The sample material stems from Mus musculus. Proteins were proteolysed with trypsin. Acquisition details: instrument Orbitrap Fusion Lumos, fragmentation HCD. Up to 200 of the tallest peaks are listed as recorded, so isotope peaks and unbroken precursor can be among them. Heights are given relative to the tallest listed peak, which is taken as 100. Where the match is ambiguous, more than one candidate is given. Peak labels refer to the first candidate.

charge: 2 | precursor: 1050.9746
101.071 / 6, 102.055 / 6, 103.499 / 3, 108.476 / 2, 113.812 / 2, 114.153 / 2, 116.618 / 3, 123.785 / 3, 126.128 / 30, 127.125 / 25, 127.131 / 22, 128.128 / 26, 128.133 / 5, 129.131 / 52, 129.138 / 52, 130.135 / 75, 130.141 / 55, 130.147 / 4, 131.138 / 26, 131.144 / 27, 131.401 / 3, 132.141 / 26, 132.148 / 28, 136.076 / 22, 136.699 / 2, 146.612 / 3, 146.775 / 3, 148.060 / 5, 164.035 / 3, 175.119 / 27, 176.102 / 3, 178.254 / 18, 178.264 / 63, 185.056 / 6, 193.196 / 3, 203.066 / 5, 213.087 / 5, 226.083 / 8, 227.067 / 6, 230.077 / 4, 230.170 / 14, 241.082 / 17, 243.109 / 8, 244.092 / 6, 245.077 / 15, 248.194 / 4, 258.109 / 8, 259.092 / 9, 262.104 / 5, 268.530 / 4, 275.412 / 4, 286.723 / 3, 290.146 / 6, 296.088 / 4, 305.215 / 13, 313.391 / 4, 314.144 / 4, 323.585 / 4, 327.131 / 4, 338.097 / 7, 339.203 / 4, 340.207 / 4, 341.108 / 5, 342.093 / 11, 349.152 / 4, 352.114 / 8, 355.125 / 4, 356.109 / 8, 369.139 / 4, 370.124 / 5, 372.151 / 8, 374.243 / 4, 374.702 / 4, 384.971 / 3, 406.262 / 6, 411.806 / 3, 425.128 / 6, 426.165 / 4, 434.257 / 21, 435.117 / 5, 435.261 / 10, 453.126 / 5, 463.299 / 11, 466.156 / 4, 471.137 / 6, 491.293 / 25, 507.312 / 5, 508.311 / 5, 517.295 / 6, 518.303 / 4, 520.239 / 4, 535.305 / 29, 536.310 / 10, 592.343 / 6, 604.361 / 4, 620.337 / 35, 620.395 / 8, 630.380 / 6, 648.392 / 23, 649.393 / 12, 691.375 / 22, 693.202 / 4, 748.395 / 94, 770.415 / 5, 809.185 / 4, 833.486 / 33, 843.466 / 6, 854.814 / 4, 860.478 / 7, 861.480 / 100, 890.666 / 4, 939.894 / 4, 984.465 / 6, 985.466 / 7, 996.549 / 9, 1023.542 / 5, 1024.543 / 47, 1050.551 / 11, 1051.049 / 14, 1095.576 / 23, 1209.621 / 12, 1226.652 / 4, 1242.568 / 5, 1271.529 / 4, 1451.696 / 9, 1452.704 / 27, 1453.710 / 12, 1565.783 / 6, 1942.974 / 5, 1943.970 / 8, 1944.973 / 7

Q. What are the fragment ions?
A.
| m/z | ion |
|---|---|
| 148.060 | y1 |
| 262.104 | y2 |
| 491.293 | b1 |
| 620.337 | b2 |
| 691.375 | b3 |
| 748.395 | b4 |
| 861.480 | b5 |
| 1024.543 | b6 |
| 1095.576 | b7 |
| 1209.621 | b8 |
| 244.092 | y2-H2O |
| 245.077 | y2-NH3 |
| 843.466 | b5-H2O |
| 463.299 | a1 |
| 592.343 | a2 |
| 833.486 | a5 |
| 996.549 | a6 |
| 258.109 | internal-EAG |
| 314.144 | internal-ANQ |
| 349.152 | internal-YAN |
| 372.151 | internal-NQE |
| 101.071 | immonium Q |
| 102.055 | immonium E |
| 136.076 | immonium Y |
| 305.215 | tag ion |
| 126.128 | reporter |
| 127.125 | reporter |
| 127.131 | reporter |
| 128.128 | reporter |
| 128.133 | reporter |
| 129.131 | reporter |
| 129.138 | reporter |
| 130.135 | reporter |
| 130.141 | reporter |
| 130.147 | reporter |
| 131.138 | reporter |
| 131.144 | reporter |
| 132.141 | reporter |
| 132.148 | reporter |

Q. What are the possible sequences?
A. [+304.2071]-WEAGIYANQEEEDNE, 99%
Likely also present: [+304.2071]-ETIPLQESTLYTEDR/2 at m/z 1050.05, with y1 175.119, y2 290.146, y4 520.239, b2 535.305, b3 648.392, y8 984.465, y12 1451.696